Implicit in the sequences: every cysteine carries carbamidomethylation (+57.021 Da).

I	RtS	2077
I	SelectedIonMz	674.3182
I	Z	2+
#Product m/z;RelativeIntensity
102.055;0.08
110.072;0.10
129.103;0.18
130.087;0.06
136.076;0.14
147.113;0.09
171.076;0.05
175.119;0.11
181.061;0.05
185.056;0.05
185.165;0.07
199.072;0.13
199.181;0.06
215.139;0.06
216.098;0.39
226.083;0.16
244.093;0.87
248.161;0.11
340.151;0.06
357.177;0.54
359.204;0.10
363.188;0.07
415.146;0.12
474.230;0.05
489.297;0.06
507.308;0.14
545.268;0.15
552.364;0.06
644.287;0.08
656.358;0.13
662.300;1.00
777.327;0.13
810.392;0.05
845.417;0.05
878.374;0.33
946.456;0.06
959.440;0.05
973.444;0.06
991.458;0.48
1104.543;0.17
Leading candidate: NEILTDPSDDTK (99%)
Mods: none | Share of listed intensity explained: 75% | Backbone bonds with an ion: 8 of 11 | From protein: Plectin (PLEC, Q15149) | Protein positions: 4214-4225 | Order not shown by the fragments: N1-E2, P7-D9
Interpreted peaks:
m/z 662.300: y6
m/z 244.093: b2
m/z 357.177: b3
m/z 991.458: y9
m/z 216.098: a2
m/z 878.374: y8
m/z 129.103: y1-H2O
m/z 1104.543: y10
m/z 226.083: b2-H2O
m/z 777.327: y7
m/z 415.146: int(DPSD)
m/z 248.161: y2
m/z 147.113: y1
m/z 102.055: imm E
m/z 644.287: y6-H2O
m/z 363.188: y3
m/z 130.087: y1-NH3
m/z 340.151: b3-NH3
m/z 973.444: y9-H2O
m/z 215.139: int(LT)
Another precursor seems to contribute: KGTENGVNGTLTSNVADSPR (3+), giving y1 175.119, y3 359.204, y4 474.230, y5 545.268, y8 845.417, y9 946.456

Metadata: Sample from Homo sapiens. Fragmentation by HCD.